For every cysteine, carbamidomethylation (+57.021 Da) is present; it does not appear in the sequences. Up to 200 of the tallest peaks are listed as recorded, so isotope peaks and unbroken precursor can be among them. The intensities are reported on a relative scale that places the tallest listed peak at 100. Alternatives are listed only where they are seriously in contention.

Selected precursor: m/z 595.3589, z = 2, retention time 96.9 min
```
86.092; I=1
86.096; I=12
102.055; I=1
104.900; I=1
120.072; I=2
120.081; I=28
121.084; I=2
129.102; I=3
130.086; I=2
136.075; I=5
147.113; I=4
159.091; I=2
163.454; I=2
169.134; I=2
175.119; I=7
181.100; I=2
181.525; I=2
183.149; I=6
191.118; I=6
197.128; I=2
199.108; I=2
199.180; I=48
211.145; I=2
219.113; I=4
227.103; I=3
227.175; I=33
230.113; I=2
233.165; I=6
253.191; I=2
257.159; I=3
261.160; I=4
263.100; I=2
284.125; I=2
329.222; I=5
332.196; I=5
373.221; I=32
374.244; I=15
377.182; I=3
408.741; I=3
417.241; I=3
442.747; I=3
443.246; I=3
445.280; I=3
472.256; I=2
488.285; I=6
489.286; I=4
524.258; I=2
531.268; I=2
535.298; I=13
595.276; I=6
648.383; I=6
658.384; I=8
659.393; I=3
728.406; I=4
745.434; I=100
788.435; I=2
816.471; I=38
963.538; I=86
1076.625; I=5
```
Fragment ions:
175.119	y1 +R
535.298	y4 +NFV
648.383	y5 +I
745.434	y6 +P
373.221	y6(2+)
816.471	y7 +A
408.741	y7(2+)
963.538	y8 +F
1076.625	y9 +L
227.175	b2 +LL
374.244	b3 +F
445.280	b4 +A
257.159	y2-NH3
728.406	y6-NH3
199.180	a2
183.149	int PI-CO
191.118	int FA-CO
211.145	int PI
219.113	int FA
233.165	int LF-CO
261.160	int LF
332.196	int LFA
472.256	int PINF
86.096	imm L/I
120.081	imm F
121.084	imm F isotope
Match: LLFAPINFVR
Chance of being right: 0.99
Modifications: none
Elemental formula: C59H92N14O12
Calculated monoisotopic mass: 1188.7019 Da
Mass error: +1.1 ppm
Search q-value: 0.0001
Measured neutral mass: 1188.703 Da

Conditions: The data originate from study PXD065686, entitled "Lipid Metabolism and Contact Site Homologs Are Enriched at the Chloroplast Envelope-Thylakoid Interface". The material is from Lathyrus oleraceus. Cleavage enzyme: trypsin. Analysis was carried out on Orbitrap Eclipse.